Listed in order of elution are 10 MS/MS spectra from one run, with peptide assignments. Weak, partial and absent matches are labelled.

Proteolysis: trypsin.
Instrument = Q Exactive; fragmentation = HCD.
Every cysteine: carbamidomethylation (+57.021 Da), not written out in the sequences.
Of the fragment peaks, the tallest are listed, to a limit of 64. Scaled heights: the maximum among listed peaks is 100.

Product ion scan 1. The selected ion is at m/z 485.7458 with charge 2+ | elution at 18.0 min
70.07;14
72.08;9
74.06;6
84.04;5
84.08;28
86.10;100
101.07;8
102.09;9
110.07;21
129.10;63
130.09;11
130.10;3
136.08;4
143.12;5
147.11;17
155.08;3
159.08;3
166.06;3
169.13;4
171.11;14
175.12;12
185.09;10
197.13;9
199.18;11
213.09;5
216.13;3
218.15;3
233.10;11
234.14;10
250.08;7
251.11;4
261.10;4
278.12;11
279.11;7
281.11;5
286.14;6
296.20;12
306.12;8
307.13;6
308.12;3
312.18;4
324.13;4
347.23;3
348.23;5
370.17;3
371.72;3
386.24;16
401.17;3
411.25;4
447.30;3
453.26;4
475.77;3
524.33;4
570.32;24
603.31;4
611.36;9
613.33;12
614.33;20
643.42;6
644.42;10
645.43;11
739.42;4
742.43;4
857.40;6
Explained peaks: immonium L/I = 86.10; y1-18 = 129.10; immonium K-17 = 84.08; y6 = 570.32; y1 = 147.11; y4 = 386.24; immonium P = 70.07; b2 = 171.11; y1-17 = 130.09; y9 = 857.40; b3 = 286.14; a2 = 143.12; y2 = 218.15; b4 = 401.17
Likeliest peptide: LGDDPSPAAK
Estimated probability: 0.99
Cleavages seen: 7 of 9
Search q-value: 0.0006
Observed mass: 969.477 Da

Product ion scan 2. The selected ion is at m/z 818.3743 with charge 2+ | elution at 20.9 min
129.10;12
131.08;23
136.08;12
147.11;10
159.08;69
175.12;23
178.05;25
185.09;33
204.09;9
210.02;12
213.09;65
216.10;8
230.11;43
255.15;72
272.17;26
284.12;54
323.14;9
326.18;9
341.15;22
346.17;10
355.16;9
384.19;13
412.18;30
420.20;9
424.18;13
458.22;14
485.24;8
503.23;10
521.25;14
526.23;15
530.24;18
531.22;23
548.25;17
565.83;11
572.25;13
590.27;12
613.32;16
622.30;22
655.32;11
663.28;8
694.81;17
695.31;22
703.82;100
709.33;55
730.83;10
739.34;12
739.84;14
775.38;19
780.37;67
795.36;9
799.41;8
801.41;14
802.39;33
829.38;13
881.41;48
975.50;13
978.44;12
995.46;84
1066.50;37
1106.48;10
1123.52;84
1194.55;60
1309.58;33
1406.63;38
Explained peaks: y14(2+) = 703.82; y11 = 1123.52; y9 = 995.46; b2 = 159.08; y7 = 780.37; PD internal = 213.09; y12 = 1194.55; y6 = 709.33; APD internal = 284.12; y8 = 881.41; b3 = 230.11; y14 = 1406.63; y10 = 1066.50; PD-28 internal = 185.09; y13 = 1309.58; PDAGA internal = 412.18; a2 = 131.08; y1 = 175.12; PDAG internal = 341.15; y14-17(2+) = 695.31; y5 = 622.30; y14-18(2+) = 694.81; PDAGAN internal = 526.23; y4 = 521.25; y15(2+) 13C = 739.84; b5-18 = 424.18; y15(2+) = 739.34; y15-17(2+) = 730.83; AAPD internal = 355.16; NT internal = 216.10
Likeliest peptide: SAAPDAGANTASTTNMR
Estimated probability: 0.99
Cleavages seen: 13 of 16
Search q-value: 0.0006
Observed mass: 1634.734 Da

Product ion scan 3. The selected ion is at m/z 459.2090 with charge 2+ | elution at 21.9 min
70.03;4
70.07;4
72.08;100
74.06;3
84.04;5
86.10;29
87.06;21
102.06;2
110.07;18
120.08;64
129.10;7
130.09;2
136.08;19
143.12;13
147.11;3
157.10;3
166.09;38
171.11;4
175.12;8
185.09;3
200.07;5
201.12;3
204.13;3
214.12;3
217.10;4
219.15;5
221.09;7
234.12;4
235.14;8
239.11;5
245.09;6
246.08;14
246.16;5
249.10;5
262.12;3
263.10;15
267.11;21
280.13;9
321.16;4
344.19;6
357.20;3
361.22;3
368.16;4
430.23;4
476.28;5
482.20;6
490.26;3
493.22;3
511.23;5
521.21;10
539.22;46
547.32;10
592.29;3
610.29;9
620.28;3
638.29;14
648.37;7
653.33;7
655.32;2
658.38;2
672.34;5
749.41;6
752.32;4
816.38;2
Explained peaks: immonium V = 72.08; immonium F = 120.08; b6 = 539.22; y1 = 166.09; b2 = 267.11; immonium N = 87.06; immonium H = 110.07; y2-17 = 263.10; b7 = 638.29; b6-18 = 521.21; a7 = 610.29; y2 = 280.13; GV-28 internal = 129.10; b5 = 482.20; a2 = 239.11; immonium E-18 = 84.04; b2-18 = 249.10; a6 = 511.23; b3 = 368.16; y2-18 = 262.12; GV internal = 157.10; b7-18 = 620.28; immonium T = 74.06; VN internal = 214.12; immonium E = 102.06
Likeliest peptide: HETGGGVNF
Estimated probability: 0.99
Cleavages seen: 6 of 8
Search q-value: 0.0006
Observed mass: 916.403 Da

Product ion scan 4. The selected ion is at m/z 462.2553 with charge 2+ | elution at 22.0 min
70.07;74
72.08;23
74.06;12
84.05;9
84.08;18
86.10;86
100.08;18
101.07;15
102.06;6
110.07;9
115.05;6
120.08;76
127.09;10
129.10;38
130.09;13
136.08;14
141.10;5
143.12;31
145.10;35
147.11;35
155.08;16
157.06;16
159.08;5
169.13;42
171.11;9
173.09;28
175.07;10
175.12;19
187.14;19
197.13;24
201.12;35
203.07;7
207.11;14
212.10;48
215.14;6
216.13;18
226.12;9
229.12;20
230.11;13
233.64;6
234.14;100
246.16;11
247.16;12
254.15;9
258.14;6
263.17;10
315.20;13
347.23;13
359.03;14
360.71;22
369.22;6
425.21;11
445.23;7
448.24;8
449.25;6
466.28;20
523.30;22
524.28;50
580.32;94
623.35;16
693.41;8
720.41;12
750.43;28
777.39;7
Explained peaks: y6 = 580.32; immonium L/I = 86.10; immonium P = 70.07; b3-18 = 212.10; a2 = 145.10; b2 = 173.09; y8 = 750.43; y5 = 523.30; y4 = 466.28; b2-18 = 155.08; b3 = 230.11; immonium T = 74.06; y7 = 693.41; y4-17 = 449.25; y3 = 369.22
Likeliest peptide: ATGLGGPPRP with an M+1 precursor
Estimated probability: 0.90
Cleavages seen: 6 of 9
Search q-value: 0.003
Observed mass: 922.496 Da (M+1 peak)

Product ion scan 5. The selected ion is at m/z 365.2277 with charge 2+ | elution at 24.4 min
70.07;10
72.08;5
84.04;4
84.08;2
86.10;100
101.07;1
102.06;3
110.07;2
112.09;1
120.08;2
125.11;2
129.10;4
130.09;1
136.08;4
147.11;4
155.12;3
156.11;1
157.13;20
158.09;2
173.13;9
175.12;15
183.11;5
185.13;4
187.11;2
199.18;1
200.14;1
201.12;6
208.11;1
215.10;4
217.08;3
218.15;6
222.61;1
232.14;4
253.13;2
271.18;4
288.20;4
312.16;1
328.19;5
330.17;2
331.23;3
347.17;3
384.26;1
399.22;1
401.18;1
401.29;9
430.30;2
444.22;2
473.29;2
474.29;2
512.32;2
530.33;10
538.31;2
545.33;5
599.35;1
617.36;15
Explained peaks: immonium L/I = 86.10; a2 = 157.13; y2-17 = 201.12; y2 = 218.15; LDV internal = 328.19; y5 = 545.33; immonium V = 72.08; DV internal = 215.10; y1 = 147.11; b2 = 185.13; y1-18 = 129.10; y3 = 331.23; immonium K-17 = 84.08; DV-28 internal = 187.11; y4 = 430.30; y2-18 = 200.14; b4 = 399.22; y1-17 = 130.09
Likeliest peptide: ALDVLAK
Estimated probability: 0.85
Cleavages seen: 5 of 6
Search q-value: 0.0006
Protein: Nuclear receptor subfamily 0 group B member 2 (NR0B2, Q15466)
Protein's organism: Homo sapiens
Observed mass: 728.441 Da

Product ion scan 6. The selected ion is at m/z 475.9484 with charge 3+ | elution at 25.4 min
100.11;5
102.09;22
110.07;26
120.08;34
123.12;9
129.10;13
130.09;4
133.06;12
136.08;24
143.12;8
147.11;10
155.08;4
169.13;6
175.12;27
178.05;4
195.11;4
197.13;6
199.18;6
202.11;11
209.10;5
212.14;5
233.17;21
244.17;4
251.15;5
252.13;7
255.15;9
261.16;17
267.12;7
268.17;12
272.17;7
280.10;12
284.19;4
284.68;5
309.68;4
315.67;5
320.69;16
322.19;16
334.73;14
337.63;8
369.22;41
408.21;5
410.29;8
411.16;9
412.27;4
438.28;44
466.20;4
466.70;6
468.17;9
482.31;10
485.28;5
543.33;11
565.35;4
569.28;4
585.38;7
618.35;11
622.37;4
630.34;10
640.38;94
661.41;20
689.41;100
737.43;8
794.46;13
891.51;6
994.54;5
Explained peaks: b7 = 689.41; y6 = 640.38; b4 = 438.28; y7(2+) = 369.22; y1 = 175.12; a7 = 661.41; y6(2+) = 320.69; y8 = 794.46; b5(2+) = 268.17; y5 = 543.33; y2-17 = 255.15; a4 = 410.29; y7 = 737.43; PPG internal = 252.13; y2 = 272.17; y9 = 891.51; PG internal = 155.08; PP internal = 195.11; y6-18 = 622.37
Likeliest peptide: RPLAPPGPPGTLPR
Estimated probability: 0.99
Cleavages seen: 8 of 13
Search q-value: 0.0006
Observed mass: 1424.823 Da

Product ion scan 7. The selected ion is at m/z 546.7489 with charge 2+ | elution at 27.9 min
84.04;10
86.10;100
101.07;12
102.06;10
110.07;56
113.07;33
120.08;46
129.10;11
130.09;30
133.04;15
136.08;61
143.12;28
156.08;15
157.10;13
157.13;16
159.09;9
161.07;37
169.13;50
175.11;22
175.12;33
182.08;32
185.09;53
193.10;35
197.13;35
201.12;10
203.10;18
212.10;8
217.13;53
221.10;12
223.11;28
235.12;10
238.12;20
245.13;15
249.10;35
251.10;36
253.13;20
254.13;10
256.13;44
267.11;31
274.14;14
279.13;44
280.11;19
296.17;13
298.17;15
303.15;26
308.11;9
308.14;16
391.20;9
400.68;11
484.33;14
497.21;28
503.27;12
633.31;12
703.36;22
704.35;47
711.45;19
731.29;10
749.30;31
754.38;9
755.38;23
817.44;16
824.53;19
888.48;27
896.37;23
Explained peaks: immonium H = 110.07; a2 = 169.13; immonium F = 120.08; b2 = 197.13; y6 = 749.30; y8(2+) = 497.21; y2 = 303.15; y7 = 896.37; immonium C(cam) = 133.04; immonium Q = 101.07; immonium Q-17 = 84.04; y6-18 = 731.29
Likeliest peptide: VPFGTCQHF
Estimated probability: 0.70
Observed mass: 1091.483 Da

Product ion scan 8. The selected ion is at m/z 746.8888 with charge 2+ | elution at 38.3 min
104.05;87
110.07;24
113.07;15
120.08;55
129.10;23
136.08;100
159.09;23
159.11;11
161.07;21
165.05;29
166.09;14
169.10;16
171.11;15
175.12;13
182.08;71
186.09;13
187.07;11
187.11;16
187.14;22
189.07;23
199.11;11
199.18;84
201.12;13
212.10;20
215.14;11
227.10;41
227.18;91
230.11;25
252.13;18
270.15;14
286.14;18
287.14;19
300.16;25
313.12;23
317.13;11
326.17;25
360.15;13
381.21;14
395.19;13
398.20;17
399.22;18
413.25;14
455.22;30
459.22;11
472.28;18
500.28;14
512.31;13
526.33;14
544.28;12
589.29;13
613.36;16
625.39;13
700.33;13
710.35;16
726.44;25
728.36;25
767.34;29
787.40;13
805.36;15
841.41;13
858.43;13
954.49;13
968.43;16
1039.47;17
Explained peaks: immonium Y = 136.08; b2 = 227.18; immonium M = 104.05; a2 = 199.18; y1 = 182.08; PATQG internal = 455.22; y7 = 767.34; IGE internal = 300.16; b7 = 726.44; y2 = 313.12; TQG internal = 287.14; TPA-18 internal = 252.13; GEV internal = 286.14; IGEV internal = 399.22; PATQ internal = 398.20; b5 = 526.33; TPA internal = 270.15; b6 = 625.39; QGM internal = 317.13
Likeliest peptide: LIIGEVTPATQGMY
Estimated probability: 0.80
Observed mass: 1491.763 Da

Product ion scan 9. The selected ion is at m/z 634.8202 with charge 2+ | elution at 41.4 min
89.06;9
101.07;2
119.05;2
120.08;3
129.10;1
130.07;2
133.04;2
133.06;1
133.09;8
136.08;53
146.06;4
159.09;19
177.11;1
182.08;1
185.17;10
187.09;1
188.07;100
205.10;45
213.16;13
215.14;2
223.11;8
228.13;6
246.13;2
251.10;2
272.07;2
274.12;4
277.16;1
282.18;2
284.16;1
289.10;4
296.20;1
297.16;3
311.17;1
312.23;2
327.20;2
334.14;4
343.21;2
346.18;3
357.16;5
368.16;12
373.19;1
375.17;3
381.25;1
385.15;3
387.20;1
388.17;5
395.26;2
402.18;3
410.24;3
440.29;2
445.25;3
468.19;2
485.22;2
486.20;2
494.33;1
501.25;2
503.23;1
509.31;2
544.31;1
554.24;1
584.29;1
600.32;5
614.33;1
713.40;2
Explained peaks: immonium Y = 136.08; y1 = 205.10; immonium W = 159.09; b2 = 213.16; y2 = 368.16; a2 = 185.17; SY-28 internal = 223.11; VQ internal = 228.13; CIT-18 internal = 357.16; VQC internal = 388.17; b5 = 600.32; QC internal = 289.10; CI internal = 274.12; QCI internal = 402.18; CIT internal = 375.17; CI-28 internal = 246.13; b4 = 440.29; immonium Q = 101.07; VQCI internal = 501.25; SY internal = 251.10; immonium C(cam) = 133.04; VVQ internal = 327.20; b3 = 312.23; IT internal = 215.14; b6 = 713.40; QCIT internal = 503.23; y1-18 = 187.09
Likeliest peptide: LVVQCITSYW
Estimated probability: 0.99
Cleavages seen: 7 of 9
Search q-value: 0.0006
Observed mass: 1267.626 Da

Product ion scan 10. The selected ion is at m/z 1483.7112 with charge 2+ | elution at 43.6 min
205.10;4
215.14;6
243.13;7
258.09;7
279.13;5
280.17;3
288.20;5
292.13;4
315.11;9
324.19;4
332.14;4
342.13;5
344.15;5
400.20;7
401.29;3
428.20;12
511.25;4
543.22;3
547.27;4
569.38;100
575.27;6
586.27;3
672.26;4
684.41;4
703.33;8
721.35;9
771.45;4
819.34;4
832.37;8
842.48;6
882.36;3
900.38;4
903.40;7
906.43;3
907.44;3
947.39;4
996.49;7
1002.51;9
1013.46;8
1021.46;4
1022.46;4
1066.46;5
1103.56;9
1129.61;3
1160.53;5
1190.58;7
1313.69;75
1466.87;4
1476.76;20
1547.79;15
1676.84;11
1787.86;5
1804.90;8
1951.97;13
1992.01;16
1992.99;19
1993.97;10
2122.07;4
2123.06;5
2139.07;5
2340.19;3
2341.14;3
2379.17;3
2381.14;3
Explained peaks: y5 = 569.38; y12 = 1313.69; y13 = 1476.76; y14 = 1547.79; y17 = 1951.97; PCGL internal = 428.20; y15 = 1676.84; y10 = 1103.56; y9 = 1002.51; PCG internal = 315.11; y16 = 1804.90; b9 = 1013.46; PCGLFQ internal = 703.33; b2 = 243.13; PCGLF internal = 575.27; y8 = 842.48; a2 = 215.14; y2 = 288.20; VED internal = 344.15; y19 13C = 2123.06; EDP internal = 342.13; b10 = 1160.53; y16-17 = 1787.86; b8 = 900.38; b3-18 = 324.19; y6 = 684.41; y19 = 2122.07; b8-18 = 882.36; b5 = 586.27; y21 = 2379.17; y3 = 401.29
Likeliest peptide: ELVEDPCGLFQEAYPLTCASDPALLR with an M+2 precursor
Estimated probability: 0.99
Cleavages seen: 17 of 25
Observed mass: 2965.408 Da (M+2 peak)